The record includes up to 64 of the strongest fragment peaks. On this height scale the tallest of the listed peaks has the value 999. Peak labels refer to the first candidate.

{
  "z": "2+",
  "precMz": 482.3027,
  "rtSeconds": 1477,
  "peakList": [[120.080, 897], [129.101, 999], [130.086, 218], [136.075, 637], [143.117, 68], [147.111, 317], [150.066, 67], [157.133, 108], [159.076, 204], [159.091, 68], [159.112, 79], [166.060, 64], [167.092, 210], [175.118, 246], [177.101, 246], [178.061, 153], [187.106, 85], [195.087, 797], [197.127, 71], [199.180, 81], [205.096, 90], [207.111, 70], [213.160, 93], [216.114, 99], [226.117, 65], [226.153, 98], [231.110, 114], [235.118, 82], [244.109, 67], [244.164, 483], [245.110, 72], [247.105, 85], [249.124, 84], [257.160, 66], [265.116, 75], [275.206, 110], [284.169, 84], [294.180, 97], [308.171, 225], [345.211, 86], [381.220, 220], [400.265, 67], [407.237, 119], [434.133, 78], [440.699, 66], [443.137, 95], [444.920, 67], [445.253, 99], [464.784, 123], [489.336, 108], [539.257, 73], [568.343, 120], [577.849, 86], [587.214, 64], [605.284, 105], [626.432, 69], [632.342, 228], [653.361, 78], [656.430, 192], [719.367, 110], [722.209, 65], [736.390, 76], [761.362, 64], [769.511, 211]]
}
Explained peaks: 129.101 y1-H2O; 130.086 y1-NH3; 147.111 y1; 167.092 a2; 195.087 b2; 226.153 y2-H2O; 244.164 y2; 308.171 b3; 345.211 y3; 407.237 b4; 656.430 y6; 769.511 y7
Likeliest peptide: GHLVVLTPK
Match probability: 99%
Next best: n/a
Calculated mass: 962.5913 Da; Bonds covered: 6 of 8; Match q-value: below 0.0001; Protein match: Winged helix-turn-helix domain-containing protein (CELE_H14E04.2, H2L0A6); Protein positions: 6-14; Organism: Caenorhabditis elegans; Measured neutral mass: 962.591 Da

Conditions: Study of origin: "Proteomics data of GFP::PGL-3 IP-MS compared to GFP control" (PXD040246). Source species: Caenorhabditis elegans. Recorded for this sample: material: embryos; treatment: heat stress (26 °C); extract: GFP-Trap immunoprecipitation. Protease used: trypsin. Peptides were fragmented with HCD and the spectra were recorded on Orbitrap Exploris 480.